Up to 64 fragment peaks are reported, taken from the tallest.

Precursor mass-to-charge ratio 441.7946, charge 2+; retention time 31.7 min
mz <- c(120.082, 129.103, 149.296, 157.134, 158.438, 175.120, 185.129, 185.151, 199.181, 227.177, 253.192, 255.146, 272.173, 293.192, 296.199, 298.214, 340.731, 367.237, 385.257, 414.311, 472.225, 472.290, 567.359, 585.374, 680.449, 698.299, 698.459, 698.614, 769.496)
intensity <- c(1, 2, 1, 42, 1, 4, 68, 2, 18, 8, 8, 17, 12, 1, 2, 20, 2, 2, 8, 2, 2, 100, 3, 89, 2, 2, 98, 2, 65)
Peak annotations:
mz,ion
175.120,y(1)
272.173,y(2)
385.257,y(3)
472.290,y(4)
585.374,y(5)
293.192,y(5)++
698.459,y(6)
769.496,y(7)
185.129,b(2)
298.214,b(3)
255.146,y(2)-NH3
567.359,y(5)-H2O
680.449,y(6)-H2O
340.731,y(6)-H2O++
157.134,a(2)
199.181,internal LL-CO
227.177,internal LL
Plausible peptides: {"IALLSIPR": "99%"}
Mods: none
Elemental formula: C41H75N11O10
Monoisotopic mass: 881.5698 Da
Explained intensity: 95%
Backbone bonds with an ion: 7 of 7
Source protein: Transcriptional attenuator, LytR family (SAMN02745219_02173, A0A1M6I0U6)
Measured neutral mass: 881.575 Da
Stretches of unproven order: none

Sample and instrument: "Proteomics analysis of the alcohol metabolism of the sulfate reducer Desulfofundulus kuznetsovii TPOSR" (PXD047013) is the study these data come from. Derived from Desulfofundulus sp. TPOSR. The protein sample was treated with trypsin for digestion. Instrument used: Orbitrap Exploris 480. Fragmentation used: HCD.